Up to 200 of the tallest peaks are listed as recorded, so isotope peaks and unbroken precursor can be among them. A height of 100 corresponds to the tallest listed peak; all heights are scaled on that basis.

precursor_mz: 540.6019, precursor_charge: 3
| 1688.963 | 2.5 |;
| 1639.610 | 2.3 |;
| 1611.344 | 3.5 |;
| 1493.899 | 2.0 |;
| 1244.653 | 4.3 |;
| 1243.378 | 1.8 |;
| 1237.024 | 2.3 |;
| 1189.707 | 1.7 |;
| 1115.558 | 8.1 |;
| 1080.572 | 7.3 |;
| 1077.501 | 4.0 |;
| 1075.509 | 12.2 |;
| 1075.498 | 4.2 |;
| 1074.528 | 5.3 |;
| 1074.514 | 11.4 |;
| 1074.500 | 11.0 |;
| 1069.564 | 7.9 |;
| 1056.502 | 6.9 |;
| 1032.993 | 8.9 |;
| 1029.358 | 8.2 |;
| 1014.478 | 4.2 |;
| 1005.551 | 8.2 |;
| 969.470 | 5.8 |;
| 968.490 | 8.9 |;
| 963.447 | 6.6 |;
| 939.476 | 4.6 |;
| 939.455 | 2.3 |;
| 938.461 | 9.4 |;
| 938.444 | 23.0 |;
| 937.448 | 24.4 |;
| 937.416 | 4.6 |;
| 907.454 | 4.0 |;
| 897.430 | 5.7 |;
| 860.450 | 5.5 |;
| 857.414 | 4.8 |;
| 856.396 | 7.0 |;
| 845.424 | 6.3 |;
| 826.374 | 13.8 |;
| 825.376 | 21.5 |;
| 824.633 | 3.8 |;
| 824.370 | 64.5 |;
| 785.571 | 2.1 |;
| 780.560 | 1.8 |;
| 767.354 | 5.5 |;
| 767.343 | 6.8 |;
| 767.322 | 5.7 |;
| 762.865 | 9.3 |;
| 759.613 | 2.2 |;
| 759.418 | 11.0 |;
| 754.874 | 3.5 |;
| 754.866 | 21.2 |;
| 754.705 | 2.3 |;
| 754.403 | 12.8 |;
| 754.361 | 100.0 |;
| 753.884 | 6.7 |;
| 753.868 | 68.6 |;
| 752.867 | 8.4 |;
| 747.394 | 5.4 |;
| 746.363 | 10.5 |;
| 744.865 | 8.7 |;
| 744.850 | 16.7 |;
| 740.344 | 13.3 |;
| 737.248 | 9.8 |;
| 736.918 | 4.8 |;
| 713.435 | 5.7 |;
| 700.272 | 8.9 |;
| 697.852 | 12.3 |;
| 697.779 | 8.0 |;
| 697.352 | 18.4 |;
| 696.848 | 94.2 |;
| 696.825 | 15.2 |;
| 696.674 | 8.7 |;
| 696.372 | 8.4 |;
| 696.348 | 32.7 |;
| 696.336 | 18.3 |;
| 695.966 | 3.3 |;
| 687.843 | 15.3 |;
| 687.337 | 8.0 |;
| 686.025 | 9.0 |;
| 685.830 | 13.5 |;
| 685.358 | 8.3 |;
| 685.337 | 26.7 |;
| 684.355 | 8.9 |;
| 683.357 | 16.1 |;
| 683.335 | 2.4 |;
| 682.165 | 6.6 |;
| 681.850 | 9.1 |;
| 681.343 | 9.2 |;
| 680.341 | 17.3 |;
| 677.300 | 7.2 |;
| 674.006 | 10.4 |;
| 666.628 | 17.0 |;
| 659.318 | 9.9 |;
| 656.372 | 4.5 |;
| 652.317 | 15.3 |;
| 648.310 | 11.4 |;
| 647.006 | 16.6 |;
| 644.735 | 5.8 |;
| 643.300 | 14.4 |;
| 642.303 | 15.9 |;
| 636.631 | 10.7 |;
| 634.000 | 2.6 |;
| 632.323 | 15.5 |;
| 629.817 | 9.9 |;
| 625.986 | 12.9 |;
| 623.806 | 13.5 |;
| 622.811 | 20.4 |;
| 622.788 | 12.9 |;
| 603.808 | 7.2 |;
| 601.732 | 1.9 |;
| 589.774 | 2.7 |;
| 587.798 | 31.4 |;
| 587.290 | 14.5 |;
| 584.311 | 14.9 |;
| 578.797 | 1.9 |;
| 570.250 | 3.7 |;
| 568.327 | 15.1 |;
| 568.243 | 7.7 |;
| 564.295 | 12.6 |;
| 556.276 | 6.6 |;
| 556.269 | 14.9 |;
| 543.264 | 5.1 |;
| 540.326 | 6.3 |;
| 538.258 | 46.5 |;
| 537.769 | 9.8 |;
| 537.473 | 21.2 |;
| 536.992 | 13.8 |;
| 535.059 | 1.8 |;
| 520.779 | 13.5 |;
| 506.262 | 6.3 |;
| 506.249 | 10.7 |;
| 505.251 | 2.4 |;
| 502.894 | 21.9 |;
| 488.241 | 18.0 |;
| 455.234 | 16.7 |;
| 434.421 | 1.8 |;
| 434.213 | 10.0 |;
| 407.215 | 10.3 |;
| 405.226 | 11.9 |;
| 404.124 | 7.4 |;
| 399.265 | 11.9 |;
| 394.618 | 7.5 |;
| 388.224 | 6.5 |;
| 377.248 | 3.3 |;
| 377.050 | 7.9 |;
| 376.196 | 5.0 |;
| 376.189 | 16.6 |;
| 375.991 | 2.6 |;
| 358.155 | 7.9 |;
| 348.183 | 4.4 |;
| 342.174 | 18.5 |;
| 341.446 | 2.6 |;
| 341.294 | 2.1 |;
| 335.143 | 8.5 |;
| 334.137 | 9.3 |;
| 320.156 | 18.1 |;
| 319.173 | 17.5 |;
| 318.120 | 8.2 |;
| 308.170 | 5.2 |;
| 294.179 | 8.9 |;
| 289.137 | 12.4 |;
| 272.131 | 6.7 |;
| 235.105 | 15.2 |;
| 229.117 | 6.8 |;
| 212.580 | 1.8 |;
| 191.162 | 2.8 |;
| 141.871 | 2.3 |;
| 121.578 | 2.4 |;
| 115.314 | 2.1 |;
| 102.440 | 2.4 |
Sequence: IDFAVHLGDFWSGR 99%
Modifications: none | Source protein: Calcineurin-like phosphoesterase domain-containing protein (NEF87_004154, A0ABY6HZ77) | Protein positions: 35-48 | Order not shown by the fragments: S12-R14
Matched peaks: 229.117 is b2; 308.170 is internal-AVH; 319.173 is y3; 334.137 is internal-DFA; 342.174 is b6^2; 376.189 is b3; 505.251 is y4; 537.769 is y9^2; 587.290 is y10^2; 622.811 is y11^2; 642.303 is b11-18^2; 652.317 is y5; 683.357 is b6; 684.355 is b6 13C; 685.830 is b12-18^2; 687.337 is y12-18^2; 687.843 is y12-17^2; 696.348 is y12^2; 744.850 is y13-18^2; 753.868 is y13^2; 767.343 is y6; 824.370 is y7; 825.376 is y7 13C; 826.374 is y7 13C2; 937.448 is y8; 938.444 is y8 13C; 939.455 is y8 13C2; 968.490 is b9; 1056.502 is y9-18; 1074.514 is y9; 1075.509 is y9 13C; 1115.558 is b10

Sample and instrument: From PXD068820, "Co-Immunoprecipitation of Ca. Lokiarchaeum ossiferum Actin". The sample comes from Candidatus Lokiarchaeum ossiferum. The protein sample was treated with trypsin for digestion. Run on timsTOF HT.